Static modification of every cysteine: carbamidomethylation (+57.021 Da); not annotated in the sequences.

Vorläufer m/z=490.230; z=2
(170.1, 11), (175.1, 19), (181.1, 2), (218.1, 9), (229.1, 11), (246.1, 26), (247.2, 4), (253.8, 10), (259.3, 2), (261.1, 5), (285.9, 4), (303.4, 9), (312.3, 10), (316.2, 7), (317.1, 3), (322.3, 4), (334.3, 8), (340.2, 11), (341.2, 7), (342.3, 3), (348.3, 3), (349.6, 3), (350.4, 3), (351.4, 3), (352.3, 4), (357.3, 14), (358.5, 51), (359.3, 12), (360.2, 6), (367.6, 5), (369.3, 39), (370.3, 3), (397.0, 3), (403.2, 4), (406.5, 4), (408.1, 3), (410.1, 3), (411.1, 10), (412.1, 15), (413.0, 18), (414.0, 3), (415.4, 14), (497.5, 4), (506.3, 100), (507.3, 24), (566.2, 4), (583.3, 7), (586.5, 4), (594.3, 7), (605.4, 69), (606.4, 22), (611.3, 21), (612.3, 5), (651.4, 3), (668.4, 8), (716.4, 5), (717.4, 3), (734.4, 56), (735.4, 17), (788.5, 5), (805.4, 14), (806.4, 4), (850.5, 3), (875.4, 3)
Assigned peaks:
  506.3 y4
  605.4 y5
  734.4 y6
  369.3 y3
  246.1 b2
  507.3 y4 M+1
  606.4 y5 M+1
  611.3 b5
  175.1 y1
  735.4 y6 M+1
  805.4 b7
  357.3 b3-H2O
  229.1 b2-NH3
  312.3 y2
  253.8 y4 2+
  218.1 a2
  303.4 y5 2+
  668.4 b6
  583.3 a5
  594.3 b5-NH3
  612.3 b5 M+1
  716.4 y6-H2O
  806.4 b7 M+1
  651.4 b6-NH3
  370.3 y3 M+1
Candidates:
* NMEVHGHR: 0.99
Mods: none; Formula: C39H62N16O12S; Calculated monoisotopic mass: 978.4454 Da; Order taken from the database: N1-M2

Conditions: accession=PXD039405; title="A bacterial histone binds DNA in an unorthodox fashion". Protein digestion was performed with trypsin. Ions fragmented via CID. Expect fragment mass errors of up to 0.5 m/z.